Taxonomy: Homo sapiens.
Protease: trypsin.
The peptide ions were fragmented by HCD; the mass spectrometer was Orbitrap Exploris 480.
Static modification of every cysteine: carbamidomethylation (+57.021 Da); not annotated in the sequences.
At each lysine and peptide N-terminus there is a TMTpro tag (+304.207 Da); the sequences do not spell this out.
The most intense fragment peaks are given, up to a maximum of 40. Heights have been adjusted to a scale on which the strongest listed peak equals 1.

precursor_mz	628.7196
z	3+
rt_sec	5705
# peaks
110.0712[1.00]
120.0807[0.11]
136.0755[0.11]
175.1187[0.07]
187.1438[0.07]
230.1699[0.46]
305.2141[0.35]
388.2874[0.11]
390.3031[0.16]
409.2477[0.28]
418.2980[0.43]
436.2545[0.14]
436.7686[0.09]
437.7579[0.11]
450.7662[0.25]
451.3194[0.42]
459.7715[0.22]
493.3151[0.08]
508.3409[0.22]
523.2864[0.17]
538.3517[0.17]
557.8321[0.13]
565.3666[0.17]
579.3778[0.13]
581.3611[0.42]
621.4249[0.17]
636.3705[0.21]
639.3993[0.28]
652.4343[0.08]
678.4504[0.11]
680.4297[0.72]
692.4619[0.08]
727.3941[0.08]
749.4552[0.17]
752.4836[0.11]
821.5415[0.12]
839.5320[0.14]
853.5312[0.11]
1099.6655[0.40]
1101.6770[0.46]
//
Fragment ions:
451.3194 → y1
538.3517 → y2
639.3993 → y3
752.4836 → y4
853.5312 → y5
418.2980 → b1
581.3611 → b2
680.4297 → b3
409.2477 → b4²⁺
459.7715 → b5²⁺
450.7662 → b5-H2O²⁺
557.8321 → b7-H2O²⁺
390.3031 → a1
652.4343 → a3
110.0712 → imm(H)
136.0755 → imm(Y)
305.2141 → intact tag
What it could be: {"LYVHTLTITSK": "very strong"}
Molecular formula: C75[13C]14H148N16[15N]4O23 | Monoisotopic mass: 1883.1377 Da | Error: -0.4 ppm | Cleavages seen: 10 of 10 | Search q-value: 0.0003 | Organism: Homo sapiens | Neutral mass: 1883.137 Da | Order not fixed by the main ion series: none